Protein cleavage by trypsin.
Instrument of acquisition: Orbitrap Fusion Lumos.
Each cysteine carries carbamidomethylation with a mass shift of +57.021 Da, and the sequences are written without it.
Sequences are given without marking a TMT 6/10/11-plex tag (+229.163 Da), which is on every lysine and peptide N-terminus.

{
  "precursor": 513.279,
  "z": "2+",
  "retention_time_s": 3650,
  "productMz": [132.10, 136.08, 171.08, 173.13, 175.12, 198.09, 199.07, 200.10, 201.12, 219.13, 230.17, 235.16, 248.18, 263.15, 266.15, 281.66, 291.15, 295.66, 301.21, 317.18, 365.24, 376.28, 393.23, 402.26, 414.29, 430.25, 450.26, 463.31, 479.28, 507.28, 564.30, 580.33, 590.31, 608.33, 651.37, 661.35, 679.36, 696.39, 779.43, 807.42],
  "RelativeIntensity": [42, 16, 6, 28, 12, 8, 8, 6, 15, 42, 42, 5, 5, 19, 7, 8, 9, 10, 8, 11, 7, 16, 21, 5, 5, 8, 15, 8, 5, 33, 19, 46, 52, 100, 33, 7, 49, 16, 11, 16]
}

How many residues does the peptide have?
Residues: 8.

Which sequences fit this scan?
YGGTAQSL (confident, 99%)

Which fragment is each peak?
- y1, 132.10
- y2, 219.13
- b1, 393.23
- b2, 450.26
- b3, 507.28
- b4, 608.33
- b5, 679.36
- b6, 807.42
- y2-H2O, 201.12
- b4-H2O, 590.31
- b5-H2O, 661.35
- a1, 365.24
- a3, 479.28
- a4, 580.33
- a5, 651.37
- a6, 779.43
- int(AQ), 200.10
- Imm-Y, 136.08
- whole tag, 230.17

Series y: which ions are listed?
y1 and y2.

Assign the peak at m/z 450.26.
The ion b2 accounts for m/z 450.26: the first 2 residues (YG), charge 1+.

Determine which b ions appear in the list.
b1, b2, b3, b4, b5 and b6.